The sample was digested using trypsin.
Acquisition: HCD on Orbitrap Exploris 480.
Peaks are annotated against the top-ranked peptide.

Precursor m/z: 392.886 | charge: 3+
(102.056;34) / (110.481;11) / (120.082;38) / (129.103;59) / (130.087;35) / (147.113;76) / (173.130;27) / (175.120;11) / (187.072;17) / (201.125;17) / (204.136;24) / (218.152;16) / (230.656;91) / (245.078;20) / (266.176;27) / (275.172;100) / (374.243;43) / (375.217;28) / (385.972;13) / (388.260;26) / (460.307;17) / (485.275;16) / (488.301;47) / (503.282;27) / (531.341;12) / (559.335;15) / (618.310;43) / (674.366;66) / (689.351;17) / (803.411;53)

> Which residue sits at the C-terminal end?
K (lysine).

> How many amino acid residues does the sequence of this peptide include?
Length: 11 residues.

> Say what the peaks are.
147.113 (y1+ +K), 218.152 (y2+ +A), 275.172 (y3+ +G), 374.243 (y4+ +V), 503.282 (y5+ +E), 618.310 (y6+ +D), 689.351 (y7+ +A), 375.217 (b3+ +FRA), 488.301 (b4+ +I), 559.335 (b5+ +A), 674.366 (b6+ +D), 803.411 (b7+ +E), 129.103 (y1-H2O+), 130.087 (y1-NH3+), 201.125 (y2-NH3+), 485.275 (y5-H2O+), 460.307 (a4+), 531.341 (a5+), 187.072 (int AD), 245.078 (int DE), 102.056 (imm E), 120.082 (imm F)

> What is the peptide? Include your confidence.
FRAIADEVGAK (near certain)

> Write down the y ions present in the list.
y1, y2, y3, y4, y5, y6 and y7.